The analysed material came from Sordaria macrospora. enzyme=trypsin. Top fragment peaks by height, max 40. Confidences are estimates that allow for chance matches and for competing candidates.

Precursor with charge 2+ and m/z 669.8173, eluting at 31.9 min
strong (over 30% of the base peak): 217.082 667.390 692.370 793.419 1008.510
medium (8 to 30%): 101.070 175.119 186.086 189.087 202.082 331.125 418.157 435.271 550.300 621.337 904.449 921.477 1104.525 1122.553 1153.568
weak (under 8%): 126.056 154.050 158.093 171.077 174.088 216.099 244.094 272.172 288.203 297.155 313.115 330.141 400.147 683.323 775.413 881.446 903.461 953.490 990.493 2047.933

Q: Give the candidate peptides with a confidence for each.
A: SENSQTAADFIR
Match confidence: confident, 99%

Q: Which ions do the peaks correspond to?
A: immonium Q (101.07) | y1-NH3 (158.09) | int(NS-CO) (174.09) | y1 (175.12) | a2 (189.09) | int(NS) (202.08) | int(SQ) (216.10) | b2 (217.08) | int(EN) (244.09) | y2 (288.20) | b3-H2O (313.12) | int(NSQ) (330.14) | b3 (331.13) | b4-H2O (400.15) | b4 (418.16) | y3 (435.27) | y4 (550.30) | y5 (621.34) | y6 (692.37) | y7-H2O (775.41) | y7 (793.42) | y8-H2O (903.46) | y8-NH3 (904.45) | y8 (921.48) | y9-H2O (990.49) | y9 (1008.51) | y10 (1122.55)

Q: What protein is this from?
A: UBR-type domain-containing protein (SMACR_05563, A0A8S8ZZ69), residues 37 to 48.

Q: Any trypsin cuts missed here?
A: No.